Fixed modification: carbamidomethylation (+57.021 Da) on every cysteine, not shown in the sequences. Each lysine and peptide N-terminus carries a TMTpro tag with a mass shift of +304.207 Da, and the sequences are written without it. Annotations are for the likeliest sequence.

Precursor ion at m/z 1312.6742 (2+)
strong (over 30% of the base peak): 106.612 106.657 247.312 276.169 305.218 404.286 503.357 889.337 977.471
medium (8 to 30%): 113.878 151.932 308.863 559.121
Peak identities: 276.169 -> y2 +TR; 977.471 -> y9; 404.286 -> b1 +V; 503.357 -> b2 +V
Interpretation: VVIGGFGDPLICDNQVSTGDTR (60%) or something else (40%)
Precursor neutral mass: 2623.334 Da

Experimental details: Taxon: Mus musculus. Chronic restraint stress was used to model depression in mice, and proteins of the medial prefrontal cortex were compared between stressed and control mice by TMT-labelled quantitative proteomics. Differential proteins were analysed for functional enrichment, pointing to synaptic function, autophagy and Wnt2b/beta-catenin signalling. Sample details: material: medial prefrontal cortex. The protease used was trypsin. Instrument of acquisition: Orbitrap Fusion Lumos.